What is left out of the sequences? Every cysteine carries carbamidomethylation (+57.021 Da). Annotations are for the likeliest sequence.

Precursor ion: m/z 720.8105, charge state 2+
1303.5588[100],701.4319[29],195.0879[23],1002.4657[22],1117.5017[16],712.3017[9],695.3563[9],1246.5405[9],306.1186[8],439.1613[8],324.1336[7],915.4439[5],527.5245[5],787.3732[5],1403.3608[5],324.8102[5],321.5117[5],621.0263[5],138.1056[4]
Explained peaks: y6+ at 787.3732, y7+ at 915.4439, y8+ at 1002.4657, y9+ at 1117.5017, y10+ at 1246.5405, y11+ at 1303.5588, b2+ at 195.0879, b3+ at 324.1336, b4+ at 439.1613, b3-H2O+ at 306.1186, prec-NH3++ at 712.3017
Putative IDs:
1) HGEDSQFYTSNR - 0.99
PTMs: none
Monoisotopic mass: 1439.6066 Da
Share of listed intensity explained: 76%
Protein match: CD2 antigen cytoplasmic tail-binding protein 2 homolog (LOC113496514, A0A7E5VT85)
Protein positions: 311-322
Organism: Trichoplusia ni

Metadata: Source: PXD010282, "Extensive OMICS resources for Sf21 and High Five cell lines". Species in the dataset: Spodoptera frugiperda and Trichoplusia ni. Sample conditions: strain: High Five; material: cells; extract: tryptic peptides, high pH reversed-phase prefractionated; method: MaxQuant Andromeda peak list, HCD FTMS. The protease used was trypsin. Fragment peaks have been charge-reduced to 1+ wherever their charge could be determined.